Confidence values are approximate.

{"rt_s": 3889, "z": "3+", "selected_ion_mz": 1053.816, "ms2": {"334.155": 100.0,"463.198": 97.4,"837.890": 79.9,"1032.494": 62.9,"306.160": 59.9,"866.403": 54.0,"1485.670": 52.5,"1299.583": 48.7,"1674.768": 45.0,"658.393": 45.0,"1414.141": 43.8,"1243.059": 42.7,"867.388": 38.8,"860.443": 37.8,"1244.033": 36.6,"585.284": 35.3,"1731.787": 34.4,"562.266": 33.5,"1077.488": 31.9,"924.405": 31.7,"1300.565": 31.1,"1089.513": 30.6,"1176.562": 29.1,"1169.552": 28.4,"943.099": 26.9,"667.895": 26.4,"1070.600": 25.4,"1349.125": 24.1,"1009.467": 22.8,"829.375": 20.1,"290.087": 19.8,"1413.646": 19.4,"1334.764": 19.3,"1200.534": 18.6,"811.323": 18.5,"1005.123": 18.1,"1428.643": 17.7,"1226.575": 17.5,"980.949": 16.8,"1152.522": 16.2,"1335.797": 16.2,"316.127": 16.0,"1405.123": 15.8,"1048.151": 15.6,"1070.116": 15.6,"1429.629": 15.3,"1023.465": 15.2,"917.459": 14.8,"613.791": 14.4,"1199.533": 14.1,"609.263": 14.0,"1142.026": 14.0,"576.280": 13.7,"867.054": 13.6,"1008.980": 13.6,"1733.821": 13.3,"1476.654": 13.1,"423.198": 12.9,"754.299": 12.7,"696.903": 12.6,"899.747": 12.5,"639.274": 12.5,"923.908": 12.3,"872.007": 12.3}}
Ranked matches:
#1 FWEVISDEHGID[+57.0215]PTGSYHGDSDLQLER (confidence 50%)
#2 FWEVISDEHGIDPTGSYH[+57.0215]GDSDLQLER (confidence 10%)
#3 FWEVISDEHGIDPTGSYHGD[+57.0215]SDLQLER (confidence 5%)
The site of the modification is ambiguous.
Labelled peaks (top candidate):
658.393  y5
860.443  y7
1032.494  y9
1169.552  y10
585.284  y10++
1476.654  y13
1674.768  y15
837.890  y15++
923.908  y16++
1008.980  y18++
1077.488  y19++
1142.026  y20++
1199.533  y21++
1243.059  y22++
1299.583  y23++
1349.125  y24++
899.747  y24+++
1413.646  y25++
334.155  b2
463.198  b3
562.266  b4
1200.534  b10
1485.670  b12
1428.643  b25++
1152.522  y10-NH3
576.280  y10-H2O++
829.375  y15-NH3++
1405.123  y25-NH3++
306.160  a2
1048.151  precursor-NH3+++
316.127  int(WE)
1414.141  y25++ isotope

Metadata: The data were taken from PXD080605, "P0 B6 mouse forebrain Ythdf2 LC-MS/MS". The material is from Mus musculus. Sample details: strain: C57BL/6; material: forebrain; time: postnatal day 0; genotype: wild type; treatment: Ythdf2 antibody pull-down; extract: co-immunoprecipitation, in-gel digest. Protein digestion was performed with trypsin. Peptides were fragmented with HCD and the spectra were recorded on Q Exactive Plus.